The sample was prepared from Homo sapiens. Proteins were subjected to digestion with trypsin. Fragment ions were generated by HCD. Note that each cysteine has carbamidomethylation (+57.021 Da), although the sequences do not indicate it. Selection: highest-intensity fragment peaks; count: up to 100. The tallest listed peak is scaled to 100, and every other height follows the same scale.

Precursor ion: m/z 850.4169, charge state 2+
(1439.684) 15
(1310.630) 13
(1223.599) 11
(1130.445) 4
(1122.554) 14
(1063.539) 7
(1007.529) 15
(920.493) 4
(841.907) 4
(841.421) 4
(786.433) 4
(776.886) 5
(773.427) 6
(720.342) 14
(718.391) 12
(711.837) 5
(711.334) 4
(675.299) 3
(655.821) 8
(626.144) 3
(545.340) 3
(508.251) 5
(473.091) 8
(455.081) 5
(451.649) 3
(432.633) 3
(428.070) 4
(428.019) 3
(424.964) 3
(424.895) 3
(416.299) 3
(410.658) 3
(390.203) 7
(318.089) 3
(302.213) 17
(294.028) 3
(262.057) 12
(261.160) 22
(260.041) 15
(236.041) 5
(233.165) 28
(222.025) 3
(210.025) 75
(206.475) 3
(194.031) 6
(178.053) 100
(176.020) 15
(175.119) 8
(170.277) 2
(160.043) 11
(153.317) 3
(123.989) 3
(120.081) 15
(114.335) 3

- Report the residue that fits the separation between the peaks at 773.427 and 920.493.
  The distance between the peaks is 147.066, which fits the residue mass of phenylalanine (F), 147.068.

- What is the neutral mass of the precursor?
  Neutral mass = 2 × (m/z − 1.00728) = 1698.819 Da.

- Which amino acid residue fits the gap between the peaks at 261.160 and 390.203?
  Spacing 129.043 -> glutamate (E), residue mass 129.043.

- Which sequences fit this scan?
  FLESTDSFNNELKR
Conf.: 99%

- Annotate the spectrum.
  120.081  imm. F
175.119  y1
233.165  a2
261.160  b2
390.203  b3
416.299  y3
545.340  y4
655.821  y11^2+
675.299  b6-H2O
711.334  y12-H2O^2+
711.837  y12-NH3^2+
720.342  y12^2+
773.427  y6
776.886  y13^2+
841.421  precursor-H2O^2+
841.907  precursor-NH3^2+
920.493  y7
1007.529  y8
1122.554  y9
1223.599  y10
1310.630  y11
1439.684  y12

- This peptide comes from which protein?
  SWI/SNF-related matrix-associated actin-dependent regulator of chromatin subfamily E member 1 (SMARCE1, Q969G3), residues 259 to 272.

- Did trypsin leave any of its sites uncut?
  The sequence shows 1: after K13.